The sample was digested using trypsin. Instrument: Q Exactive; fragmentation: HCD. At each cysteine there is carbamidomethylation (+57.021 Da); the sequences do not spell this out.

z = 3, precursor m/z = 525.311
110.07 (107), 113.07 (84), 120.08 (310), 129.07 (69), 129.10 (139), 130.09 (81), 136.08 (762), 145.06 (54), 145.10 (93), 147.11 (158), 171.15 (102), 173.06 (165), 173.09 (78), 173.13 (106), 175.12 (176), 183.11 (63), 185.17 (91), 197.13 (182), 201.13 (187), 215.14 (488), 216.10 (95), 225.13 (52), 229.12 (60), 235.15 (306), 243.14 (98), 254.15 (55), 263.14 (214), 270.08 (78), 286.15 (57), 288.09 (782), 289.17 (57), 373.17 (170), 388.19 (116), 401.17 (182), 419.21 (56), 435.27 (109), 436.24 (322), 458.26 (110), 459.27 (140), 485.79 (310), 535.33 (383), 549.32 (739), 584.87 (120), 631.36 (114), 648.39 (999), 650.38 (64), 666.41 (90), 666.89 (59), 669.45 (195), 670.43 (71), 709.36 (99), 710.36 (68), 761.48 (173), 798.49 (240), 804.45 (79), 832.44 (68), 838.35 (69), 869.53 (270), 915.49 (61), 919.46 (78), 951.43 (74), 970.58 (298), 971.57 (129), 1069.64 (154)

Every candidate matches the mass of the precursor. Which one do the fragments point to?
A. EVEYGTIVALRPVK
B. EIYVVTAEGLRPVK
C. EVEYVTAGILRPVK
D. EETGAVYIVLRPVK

Chosen: B (EIYVVTAEGLRPVK).

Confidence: confident, 99%
Peak annotations:
| m/z | ion |
|---|---|
| 147.11 | y1 |
| 669.45 | y6 |
| 798.49 | y7 |
| 869.53 | y8 |
| 435.27 | y8(2+) |
| 970.58 | y9 |
| 485.79 | y9(2+) |
| 535.33 | y10(2+) |
| 584.87 | y11(2+) |
| 243.14 | b2 |
| 129.10 | y1-H2O |
| 130.09 | y1-NH3 |
| 225.13 | b2-H2O |
| 388.19 | b3-H2O |
| 215.14 | a2 |
| 136.08 | imm(Y) |